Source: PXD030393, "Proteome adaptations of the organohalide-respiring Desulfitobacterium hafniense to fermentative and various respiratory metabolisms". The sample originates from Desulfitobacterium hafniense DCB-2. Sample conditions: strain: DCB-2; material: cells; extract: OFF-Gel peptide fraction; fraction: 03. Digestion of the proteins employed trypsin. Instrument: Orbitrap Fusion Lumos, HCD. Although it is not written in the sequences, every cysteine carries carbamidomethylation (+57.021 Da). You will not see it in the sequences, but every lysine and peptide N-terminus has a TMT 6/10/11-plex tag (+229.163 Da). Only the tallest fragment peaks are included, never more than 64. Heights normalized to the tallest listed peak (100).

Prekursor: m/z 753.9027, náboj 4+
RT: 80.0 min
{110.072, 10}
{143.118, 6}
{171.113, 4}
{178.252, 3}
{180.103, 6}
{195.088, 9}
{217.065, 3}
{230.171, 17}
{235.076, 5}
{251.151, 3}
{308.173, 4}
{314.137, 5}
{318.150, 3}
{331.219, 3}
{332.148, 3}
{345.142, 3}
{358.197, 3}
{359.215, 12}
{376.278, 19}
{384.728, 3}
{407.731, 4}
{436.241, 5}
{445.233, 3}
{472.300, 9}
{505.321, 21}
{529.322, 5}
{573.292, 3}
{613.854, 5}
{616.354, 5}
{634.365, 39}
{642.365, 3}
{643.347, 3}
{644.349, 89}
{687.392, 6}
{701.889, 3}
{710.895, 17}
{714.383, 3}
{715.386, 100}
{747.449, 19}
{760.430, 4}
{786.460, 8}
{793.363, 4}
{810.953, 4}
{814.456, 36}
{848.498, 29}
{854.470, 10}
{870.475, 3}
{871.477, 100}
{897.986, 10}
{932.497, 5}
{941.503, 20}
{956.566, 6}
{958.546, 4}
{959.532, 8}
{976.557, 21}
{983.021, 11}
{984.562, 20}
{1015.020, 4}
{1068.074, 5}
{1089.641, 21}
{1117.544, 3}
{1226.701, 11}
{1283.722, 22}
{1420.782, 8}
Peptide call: EIGDAVGLM[Oxidation]SSSTVHGHLQTIEEK - 99%
Mods: oxidation on M9
Theoretical neutral mass: 3011.5639 Da
Precursor error: +5.9 ppm
Explained intensity: 93%
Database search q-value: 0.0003
Protein match: LexA repressor (lexA, B8FWD3)
Location: 31-54
Precursor neutral mass: 3011.582 Da
Fragment annotation:
{110.072, 10} [imm. H]
{143.118, 6} [int(IG-CO)]
{171.113, 4} [int(IG)]
{178.252, 3} [unassigned]
{180.103, 6} [unassigned]
{195.088, 9} [int(HG)]
{217.065, 3} [int(M[Oxidation]S-H2O)]
{230.171, 17} [whole tag]
{235.076, 5} [int(M[Oxidation]S)]
{251.151, 3} [int(HL)]
{308.173, 4} [int(GHL)]
{314.137, 5} [unassigned]
{318.150, 3} [int(GLM[Oxidation])]
{331.219, 3} [a1]
{332.148, 3} [int(HGH)]
{345.142, 3} [unassigned]
{358.197, 3} [unassigned]
{359.215, 12} [b1]
{376.278, 19} [y1]
{384.728, 3} [unassigned]
{407.731, 4} [unassigned]
{436.241, 5} [unassigned]
{445.233, 3} [int(HGHL)]
{472.300, 9} [b2]
{505.321, 21} [y2]
{529.322, 5} [b3]
{573.292, 3} [unassigned]
{613.854, 5} [y8^2]
{616.354, 5} [y3-H2O]
{634.365, 39} [y3]
{642.365, 3} [y9^2]
{643.347, 3} [unassigned]
{644.349, 89} [b4]
{687.392, 6} [a5]
{701.889, 3} [y10-H2O^2]
{710.895, 17} [y10^2]
{714.383, 3} [unassigned]
{715.386, 100} [b5]
{747.449, 19} [y4]
{760.430, 4} [y11^2]
{786.460, 8} [a6]
{793.363, 4} [unassigned]
{810.953, 4} [y12^2]
{814.456, 36} [b6]
{848.498, 29} [y5]
{854.470, 10} [y13^2]
{870.475, 3} [unassigned]
{871.477, 100} [b7]
{897.986, 10} [y14^2]
{932.497, 5} [y15-H2O^2]
{941.503, 20} [y15^2]
{956.566, 6} [a8]
{958.546, 4} [y6-H2O]
{959.532, 8} [y6-NH3]
{976.557, 21} [y6]
{983.021, 11} [y16-CH4SO^2]
{984.562, 20} [b8]
{1015.020, 4} [y16^2]
{1068.074, 5} [unassigned]
{1089.641, 21} [y7]
{1117.544, 3} [unassigned]
{1226.701, 11} [y8]
{1283.722, 22} [y9]
{1420.782, 8} [y10]